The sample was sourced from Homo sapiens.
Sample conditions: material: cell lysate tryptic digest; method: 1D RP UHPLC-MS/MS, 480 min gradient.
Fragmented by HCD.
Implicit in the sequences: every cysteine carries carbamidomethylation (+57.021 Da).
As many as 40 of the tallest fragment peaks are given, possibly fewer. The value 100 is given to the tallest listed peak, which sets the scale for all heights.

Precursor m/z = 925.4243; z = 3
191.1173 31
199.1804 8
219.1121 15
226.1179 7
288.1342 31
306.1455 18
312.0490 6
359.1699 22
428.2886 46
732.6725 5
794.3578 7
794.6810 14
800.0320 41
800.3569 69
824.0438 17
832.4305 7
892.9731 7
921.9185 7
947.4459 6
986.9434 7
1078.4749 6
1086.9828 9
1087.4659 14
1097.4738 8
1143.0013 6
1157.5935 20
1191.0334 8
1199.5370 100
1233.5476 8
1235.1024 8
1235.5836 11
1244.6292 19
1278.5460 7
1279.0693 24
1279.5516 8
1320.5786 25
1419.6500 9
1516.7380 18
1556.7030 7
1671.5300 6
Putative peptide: AFSAPQNSESQAHVSGGGDDSSRPTVW (fairly high)
Formula: C116H172N36O44
Calculated monoisotopic mass: 2773.2328 Da
Precursor error: +6.6 ppm
Bond coverage: 11 of 26
From protein: DNA mismatch repair protein Msh6 (MSH6, P52701)
Protein positions: 339-365
Species: Homo sapiens
Measured neutral mass: 2773.251 Da
Residues whose order the peaks leave open: A1-F2, P5-Q6, N7-E9, S10-A12, G16-D19, S21-W27
Explained peaks:
1199.5370	y23(2+)
191.1173	a2
288.1342	b3-H2O
1320.5786	y13
359.1699	b4-H2O
306.1455	b3
219.1121	b2
1419.6500	y14
1086.9828	y21(2+)
1191.0334	y23-NH3(2+)
1233.5476	y12
1556.7030	y15
921.9185	y18(2+)
832.4305	y7
226.1179	int. PQ
1078.4749	y21-NH3(2+)
947.4459	y8